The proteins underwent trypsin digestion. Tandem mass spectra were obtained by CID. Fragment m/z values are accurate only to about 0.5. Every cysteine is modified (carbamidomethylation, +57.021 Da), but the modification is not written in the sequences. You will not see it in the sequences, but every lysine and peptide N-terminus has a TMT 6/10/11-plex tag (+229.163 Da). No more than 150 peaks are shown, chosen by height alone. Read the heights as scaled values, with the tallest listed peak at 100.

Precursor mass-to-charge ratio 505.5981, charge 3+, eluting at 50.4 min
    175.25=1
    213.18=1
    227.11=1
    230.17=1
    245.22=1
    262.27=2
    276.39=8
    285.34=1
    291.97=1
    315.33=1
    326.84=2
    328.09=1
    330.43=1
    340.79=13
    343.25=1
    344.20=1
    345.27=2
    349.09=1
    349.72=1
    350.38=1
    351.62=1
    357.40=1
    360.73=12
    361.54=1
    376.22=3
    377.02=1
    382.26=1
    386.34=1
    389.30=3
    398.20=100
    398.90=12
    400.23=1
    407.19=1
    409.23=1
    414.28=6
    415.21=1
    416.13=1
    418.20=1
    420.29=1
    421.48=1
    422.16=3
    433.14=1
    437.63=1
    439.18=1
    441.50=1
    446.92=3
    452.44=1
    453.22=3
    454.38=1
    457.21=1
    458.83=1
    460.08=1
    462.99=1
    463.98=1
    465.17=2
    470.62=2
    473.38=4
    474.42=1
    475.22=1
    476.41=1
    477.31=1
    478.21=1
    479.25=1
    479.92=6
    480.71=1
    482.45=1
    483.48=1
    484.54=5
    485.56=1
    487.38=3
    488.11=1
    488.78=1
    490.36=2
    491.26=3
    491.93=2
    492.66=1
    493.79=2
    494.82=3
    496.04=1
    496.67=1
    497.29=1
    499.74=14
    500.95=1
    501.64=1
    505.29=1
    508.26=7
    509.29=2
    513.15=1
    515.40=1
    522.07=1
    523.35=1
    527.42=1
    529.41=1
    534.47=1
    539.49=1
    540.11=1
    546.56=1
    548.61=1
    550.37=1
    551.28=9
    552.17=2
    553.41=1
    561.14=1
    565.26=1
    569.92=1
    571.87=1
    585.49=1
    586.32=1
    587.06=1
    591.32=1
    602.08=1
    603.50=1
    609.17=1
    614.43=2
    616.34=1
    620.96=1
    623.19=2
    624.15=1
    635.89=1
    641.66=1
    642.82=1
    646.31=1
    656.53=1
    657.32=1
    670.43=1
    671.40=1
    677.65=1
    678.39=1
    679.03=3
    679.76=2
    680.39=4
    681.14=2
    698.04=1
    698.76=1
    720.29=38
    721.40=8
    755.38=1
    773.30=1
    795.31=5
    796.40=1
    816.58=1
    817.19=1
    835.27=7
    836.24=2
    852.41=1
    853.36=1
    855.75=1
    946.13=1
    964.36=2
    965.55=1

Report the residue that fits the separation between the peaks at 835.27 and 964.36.
Subtraction gives 129.09, which matches the residue mass of glutamate (E) (129.04).

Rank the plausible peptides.
LAHEDPDYGLR (99%)

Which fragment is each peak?
345.27 → y3
508.26 → y4
720.29 → y6
360.73 → y6 2+
835.27 → y7
964.36 → y8
414.28 → b2
680.39 → b4
340.79 → b4 2+
795.31 → b5
398.20 → b5 2+
446.92 → b6 2+
491.26 → y4-NH3
389.30 → b5-H2O 2+
551.28 → b3 or y9 2+
499.74 → precursor-H2O 3+
415.21 → b2 iso1
509.29 → y4 iso1
721.40 → y6 iso1
796.40 → b5 iso1
836.24 → y7 iso1
965.55 → y8 iso1